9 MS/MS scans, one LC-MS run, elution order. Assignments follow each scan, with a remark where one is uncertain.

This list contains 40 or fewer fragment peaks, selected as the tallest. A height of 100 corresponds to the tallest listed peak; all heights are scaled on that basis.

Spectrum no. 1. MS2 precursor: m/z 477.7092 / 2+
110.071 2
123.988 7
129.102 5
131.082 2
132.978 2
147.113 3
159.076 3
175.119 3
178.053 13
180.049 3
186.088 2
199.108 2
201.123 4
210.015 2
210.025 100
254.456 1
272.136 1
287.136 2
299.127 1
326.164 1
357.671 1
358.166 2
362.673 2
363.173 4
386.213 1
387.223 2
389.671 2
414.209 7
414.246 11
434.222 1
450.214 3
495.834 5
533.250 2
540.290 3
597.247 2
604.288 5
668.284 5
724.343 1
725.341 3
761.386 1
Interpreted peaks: y1 +R = 175.119, y4 +GAM[+15.9949] = 450.214, y5 +M[+15.9949] = 597.247, y5++ = 299.127, y6 +A = 668.284, b2 +TG = 159.076, b3 +Q = 287.136, y4-CH4SO = 386.213, y5-CH4SO = 533.250, y6-CH4SO = 604.288, a2 = 131.082
First choice: TGQAM[+15.9949]GAM[+15.9949]R - probable, 90%
Mods: oxidation on M5 and oxidation on M8
Theoretical neutral mass: 953.4059 Da
Backbone bonds with an ion: 5 of 8
Observed mass: 953.404 Da

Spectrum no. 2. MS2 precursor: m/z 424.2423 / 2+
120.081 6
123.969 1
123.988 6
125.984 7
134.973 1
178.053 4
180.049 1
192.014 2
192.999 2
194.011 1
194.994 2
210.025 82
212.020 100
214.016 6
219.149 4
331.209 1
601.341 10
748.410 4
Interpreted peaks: y3 +VGR = 331.209, y6 +GNV = 601.341, y7 +F = 748.410, a2 = 219.149, imm. F = 120.081
First choice: VFGNVVGR - probable, 90%
Mods: none
Theoretical neutral mass: 846.4712 Da
Backbone bonds with an ion: 3 of 7
Observed mass: 846.470 Da

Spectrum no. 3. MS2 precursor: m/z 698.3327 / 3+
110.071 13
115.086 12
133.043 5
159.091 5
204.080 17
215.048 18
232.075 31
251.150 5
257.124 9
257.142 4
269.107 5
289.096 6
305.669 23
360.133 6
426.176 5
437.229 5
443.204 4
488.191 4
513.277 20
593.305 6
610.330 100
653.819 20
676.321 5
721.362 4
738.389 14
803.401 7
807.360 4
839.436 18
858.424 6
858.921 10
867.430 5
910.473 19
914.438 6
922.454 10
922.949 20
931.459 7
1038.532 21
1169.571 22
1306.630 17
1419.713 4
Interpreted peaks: y5 = 513.277, y5++ = 257.142, y6 +P = 610.330, y6++ = 305.669, y7 +Q = 738.389, y8 +T = 839.436, y9 +A = 910.473, y10 +Q = 1038.532, y11 +M = 1169.571, y12 +H = 1306.630, y12++ = 653.819, y13 +I = 1419.713, y14++ +W = 803.401, y15++ +Q = 867.430, y16++ +Q = 931.459, b2 +AC[+57.0215] = 232.075, b3 +Q = 360.133, b4 +Q = 488.191, y6-NH3 = 593.305, y7-NH3 = 721.362, y15-H2O++ = 858.424, y15-NH3++ = 858.921, y16-H2O++ = 922.454, y16-NH3++ = 922.949, a2 = 204.080, internal IH = 251.150, internal QQ = 257.124, internal HM = 269.107, internal C[+57.0215]Q = 289.096, internal WIH = 437.229, internal QQW = 443.204, imm. H = 110.071, imm. C(cam) = 133.043, imm. W = 159.091
First choice: AC[+57.0215]QQWIHMQATQPPSGPR - confident, 99%
Mods: carbamidomethylation on C2
Theoretical neutral mass: 2091.9731 Da
Backbone bonds with an ion: 12 of 17
Observed mass: 2091.976 Da

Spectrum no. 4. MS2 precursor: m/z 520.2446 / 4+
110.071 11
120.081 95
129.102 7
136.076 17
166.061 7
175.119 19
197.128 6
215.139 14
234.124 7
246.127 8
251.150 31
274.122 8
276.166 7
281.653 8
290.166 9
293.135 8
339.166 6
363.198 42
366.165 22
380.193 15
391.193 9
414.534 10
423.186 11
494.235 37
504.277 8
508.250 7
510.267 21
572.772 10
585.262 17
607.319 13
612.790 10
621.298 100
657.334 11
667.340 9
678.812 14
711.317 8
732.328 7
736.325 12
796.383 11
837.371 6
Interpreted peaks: y1 +R = 175.119, y2 +T = 276.166, y3 +S = 363.198, y4 +F = 510.267, y5 +F = 657.334, y8++ +RSD = 508.250, y8+++ = 339.166, y9++ +E = 572.772, y10++ +P = 621.298, y10+++ = 414.534, y11++ +D = 678.812, y12++ +D = 736.325, b2 +LH = 251.150, b3 +E = 380.193, b4 +N = 494.235, b5 +I = 607.319, b7 +DD = 837.371, b12++ = 711.317, y10-NH3++ = 612.790, internal PERSD = 585.262, internal PERSDF = 732.328, imm. H = 110.071, imm. F = 120.081
First choice: LHENIDDPERSDFFSTR - probable, 90% / IHENIDDPERSDFFSTR - unlikely, 10%
Mods: none
Theoretical neutral mass: 2076.9501 Da
Backbone bonds with an ion: 13 of 16
Observed mass: 2076.949 Da

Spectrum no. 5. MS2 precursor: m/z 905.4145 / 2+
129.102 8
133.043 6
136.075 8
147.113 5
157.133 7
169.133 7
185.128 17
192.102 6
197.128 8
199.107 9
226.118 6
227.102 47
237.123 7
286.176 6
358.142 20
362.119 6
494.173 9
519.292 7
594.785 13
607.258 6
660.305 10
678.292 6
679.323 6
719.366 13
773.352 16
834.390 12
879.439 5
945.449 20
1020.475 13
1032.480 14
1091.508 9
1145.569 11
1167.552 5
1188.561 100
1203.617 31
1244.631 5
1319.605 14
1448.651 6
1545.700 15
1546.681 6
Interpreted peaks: y7 = 719.366, y8 +D = 834.390, y9 +W = 1020.475, y10 +A = 1091.508, y11 +P = 1188.561, y11++ = 594.785, y12 +M = 1319.605, y12++ = 660.305, y13 +E = 1448.651, y14 +P = 1545.700, y14++ = 773.352, a2 = 237.123, internal TP = 199.107, internal PE = 227.102, internal PEM = 358.142, imm. Y = 136.075
First choice: YTPEMPAWDSTEGIGR - probable, 90%
Mods: none
Theoretical neutral mass: 1808.8039 Da
Backbone bonds with an ion: 8 of 15
Protein: BnaAnng11560D protein (BnaAnng11560D, A0A078IS09)
Species: Brassica napus
Observed mass: 1808.814 Da

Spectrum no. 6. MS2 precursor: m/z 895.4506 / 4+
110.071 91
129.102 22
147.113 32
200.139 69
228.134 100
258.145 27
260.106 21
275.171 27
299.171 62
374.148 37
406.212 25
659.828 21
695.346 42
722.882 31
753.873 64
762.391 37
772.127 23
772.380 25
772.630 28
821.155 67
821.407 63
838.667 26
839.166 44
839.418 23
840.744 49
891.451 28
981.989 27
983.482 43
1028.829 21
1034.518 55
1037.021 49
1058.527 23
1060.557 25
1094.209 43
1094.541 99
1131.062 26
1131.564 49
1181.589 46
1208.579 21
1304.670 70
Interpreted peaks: y1 +K = 147.113, y2 +Q = 275.171, y3 +M = 406.212, y9 = 1034.518, y10 +F = 1181.589, y11++ +H = 659.828, y12++ +A = 695.346, y19++ = 1037.021, y20++ +D = 1094.541, y29+++ = 1028.829, y31+++ +PV = 1094.209, y32++++ +A = 838.667, b2 +NL = 228.134, b3 +A = 299.171, b11 = 1060.557, b15++ = 753.873, b23++ = 1131.062, b31+++ = 1058.527, y1-H2O = 129.102, y2-NH3 = 258.145, a2 = 200.139, internal MQ = 260.106, imm. H = 110.071, b23++ M+1 = 1131.564
First choice: NLAPVHEGGGKPPHDPLSSAIDAHFGSLEELMQK - probable, 90%
Mods: none
Theoretical neutral mass: 3577.7624 Da
Backbone bonds with an ion: 13 of 33
Observed mass: 3577.773 Da

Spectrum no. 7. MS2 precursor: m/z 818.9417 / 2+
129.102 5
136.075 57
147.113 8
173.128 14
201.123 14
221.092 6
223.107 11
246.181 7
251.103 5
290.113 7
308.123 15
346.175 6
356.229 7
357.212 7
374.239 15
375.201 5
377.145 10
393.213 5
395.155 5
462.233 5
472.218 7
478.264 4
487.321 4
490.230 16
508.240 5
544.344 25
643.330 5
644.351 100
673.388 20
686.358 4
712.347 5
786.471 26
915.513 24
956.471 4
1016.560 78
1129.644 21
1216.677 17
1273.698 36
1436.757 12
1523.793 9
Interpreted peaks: y1 +K = 147.113, y2 +V = 246.181, y3 +Q = 374.239, y4 +I = 487.321, y5 +G = 544.344, y6 +E = 673.388, y7 +L = 786.471, y8 +E = 915.513, y9 +T = 1016.560, y10 +I = 1129.644, y11 +S = 1216.677, y12 +G = 1273.698, y13 +Y = 1436.757, y14 +S = 1523.793, b2 +IS = 201.123, b5 +YGS = 508.240, y1-H2O = 129.102, y3-H2O = 356.229, y3-NH3 = 357.212, b3-H2O = 346.175, b5-H2O = 490.230, a2 = 173.128, internal YG = 221.092, internal SY-CO = 223.107, internal SY = 251.103, internal SYG-H2O = 290.113, internal SYG = 308.123, internal SYGS = 395.155, imm. Y = 136.075
First choice: ISYGSITELEGIQVK - confident, 99%
Mods: none
Theoretical neutral mass: 1635.8720 Da
Backbone bonds with an ion: 14 of 14
Observed mass: 1635.869 Da

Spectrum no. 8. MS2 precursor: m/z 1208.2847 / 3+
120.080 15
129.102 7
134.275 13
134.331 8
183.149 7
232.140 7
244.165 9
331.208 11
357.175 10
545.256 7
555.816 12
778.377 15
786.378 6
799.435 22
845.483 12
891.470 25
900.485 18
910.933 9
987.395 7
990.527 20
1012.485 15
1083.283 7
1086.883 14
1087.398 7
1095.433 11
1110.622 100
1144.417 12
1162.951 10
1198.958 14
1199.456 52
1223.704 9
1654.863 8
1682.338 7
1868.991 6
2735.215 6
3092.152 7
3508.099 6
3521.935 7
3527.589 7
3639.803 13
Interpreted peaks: y2 +GR = 232.140, y3 +V = 331.208, y8 = 799.435, y9 +T = 900.485, y11 +PL = 1110.622, y11++ = 555.816, y12 +I = 1223.704, y16 = 1654.863, y18 +TI = 1868.991, b8 = 778.377, b9 +I = 891.470, b10 +V = 990.527, internal AGDL = 357.175, imm. F = 120.080
First choice: HAGDLGNIIVGDDGTATFTITDSQIPLTGPNSIVGR - probable, 90%
Mods: none
Theoretical neutral mass: 3621.8275 Da
Backbone bonds with an ion: 11 of 35
Observed mass: 3621.832 Da

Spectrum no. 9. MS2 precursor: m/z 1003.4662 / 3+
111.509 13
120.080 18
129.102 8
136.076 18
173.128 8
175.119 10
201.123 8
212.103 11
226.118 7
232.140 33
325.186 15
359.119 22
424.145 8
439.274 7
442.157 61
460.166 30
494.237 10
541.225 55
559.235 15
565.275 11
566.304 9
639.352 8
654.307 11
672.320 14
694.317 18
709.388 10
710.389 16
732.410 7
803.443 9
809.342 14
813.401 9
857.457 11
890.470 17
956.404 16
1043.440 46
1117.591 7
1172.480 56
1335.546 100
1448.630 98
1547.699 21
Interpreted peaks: y1 +R = 175.119, y6 = 732.410, y7 +A = 803.443, y8 +S = 890.470, y11 +GGI = 1117.591, imm. F = 120.080, imm. Y = 136.076
First choice: TC[+57.0215]TFPAIYNFGDSNSDTGGISAAFEPIR - possible, 60%
Observed mass: 3007.377 Da

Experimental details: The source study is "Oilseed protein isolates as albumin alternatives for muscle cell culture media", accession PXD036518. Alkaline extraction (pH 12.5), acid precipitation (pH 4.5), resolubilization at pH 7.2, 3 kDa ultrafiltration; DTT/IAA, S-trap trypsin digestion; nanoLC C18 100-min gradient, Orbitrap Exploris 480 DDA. The sample: organism: Brassica napus; material: rapeseed protein isolate; extract: alkaline extraction, acid precipitation, soluble at pH 7.2, ultrafiltration 3 kDa. Cleavage enzyme: trypsin. These are HCD spectra acquired on Orbitrap Exploris 480.